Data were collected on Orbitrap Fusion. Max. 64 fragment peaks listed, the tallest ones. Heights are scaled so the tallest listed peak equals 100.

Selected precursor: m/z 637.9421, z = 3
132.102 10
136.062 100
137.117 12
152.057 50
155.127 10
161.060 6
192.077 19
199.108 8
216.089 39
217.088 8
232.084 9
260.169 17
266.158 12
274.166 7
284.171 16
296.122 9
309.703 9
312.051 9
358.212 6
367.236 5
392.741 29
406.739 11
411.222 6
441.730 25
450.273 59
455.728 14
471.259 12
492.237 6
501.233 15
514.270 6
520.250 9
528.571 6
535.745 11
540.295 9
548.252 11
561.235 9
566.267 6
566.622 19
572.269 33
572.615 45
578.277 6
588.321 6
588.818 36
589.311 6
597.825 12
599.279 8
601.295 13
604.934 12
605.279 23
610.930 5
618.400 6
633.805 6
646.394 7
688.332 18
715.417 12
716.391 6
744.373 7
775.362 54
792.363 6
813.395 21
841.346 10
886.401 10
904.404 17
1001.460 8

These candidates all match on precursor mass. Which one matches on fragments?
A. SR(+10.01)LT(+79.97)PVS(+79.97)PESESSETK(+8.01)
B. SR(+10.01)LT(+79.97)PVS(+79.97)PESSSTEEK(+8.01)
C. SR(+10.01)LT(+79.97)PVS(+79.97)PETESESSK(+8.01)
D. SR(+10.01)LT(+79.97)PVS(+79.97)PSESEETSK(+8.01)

Choice B, SR(+10.01)LT(+79.97)PVS(+79.97)PESSSTEEK(+8.01). Per candidate, the matched b and y ions number 9 for A, 12 for B, 8 for C and 9 for D.

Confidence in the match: 85%
Competing matches: S(+79.97)R(+10.01)LTPVS(+79.97)PESSSTEEK(+8.01) (confidence 15%)
Peak assignments for the first candidate: 450.273 b4-H3PO4; 775.362 y7; 813.395 b7-H3PO4; 688.332 y6; 904.404 y8; 284.171 y2; 501.233 y9++; 455.728 b8-H3PO4++; 601.295 y5; 266.158 y2-H2O; 137.117 y1-H2O; 548.252 b4; 535.745 y10-H3PO4++; 155.127 y1; 886.401 y8-H2O; 520.250 b9-H3PO4++; 1001.460 y9; 274.166 b5-H3PO4++; 744.373 b6; 646.394 b6-H3PO4; 633.805 y12-H3PO4++; 514.270 y4; 367.236 b3